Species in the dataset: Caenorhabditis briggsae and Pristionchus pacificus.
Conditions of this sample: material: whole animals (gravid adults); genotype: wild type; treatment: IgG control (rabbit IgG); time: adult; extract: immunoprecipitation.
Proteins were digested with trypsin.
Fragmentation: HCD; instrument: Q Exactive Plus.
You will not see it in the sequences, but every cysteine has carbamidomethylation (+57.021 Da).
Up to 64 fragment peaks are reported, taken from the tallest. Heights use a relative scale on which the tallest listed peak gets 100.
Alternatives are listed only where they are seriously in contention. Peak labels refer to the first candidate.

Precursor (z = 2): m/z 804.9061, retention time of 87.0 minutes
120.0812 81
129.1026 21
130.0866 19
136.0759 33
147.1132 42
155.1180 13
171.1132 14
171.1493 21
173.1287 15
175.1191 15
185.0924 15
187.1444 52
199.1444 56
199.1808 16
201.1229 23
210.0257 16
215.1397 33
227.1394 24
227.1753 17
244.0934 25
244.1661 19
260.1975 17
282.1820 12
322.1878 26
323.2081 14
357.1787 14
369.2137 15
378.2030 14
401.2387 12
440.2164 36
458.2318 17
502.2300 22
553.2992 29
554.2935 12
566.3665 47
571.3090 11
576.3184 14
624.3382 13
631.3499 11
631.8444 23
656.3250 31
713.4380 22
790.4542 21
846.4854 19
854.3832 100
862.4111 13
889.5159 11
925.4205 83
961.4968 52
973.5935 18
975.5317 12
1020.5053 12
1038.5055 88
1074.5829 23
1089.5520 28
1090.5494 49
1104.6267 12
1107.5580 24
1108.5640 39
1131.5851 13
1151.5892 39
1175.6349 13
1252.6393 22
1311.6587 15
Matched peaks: 175.12 is y1, 322.19 is y2, 854.38 is y7, 925.42 is y8, 1038.51 is y9, 1151.59 is y10, 1252.64 is y11, 244.09 is b3, 357.18 is b4, 571.31 is b6, 440.22 is b5-H2O, 553.30 is b6-H2O, 120.08 is F immonium
Suggested sequence: GADLTILAGTVCDFR [99%]
Molecular formula: C69H113N19O23S
Calculated monoisotopic mass: 1607.7977 Da
Explained intensity: 34%
Backbone bonds with an ion: 8 of 14
Species: Pristionchus pacificus
Measured neutral mass: 1607.798 Da
Residues whose order the peaks leave open: G1-D3, G9-D13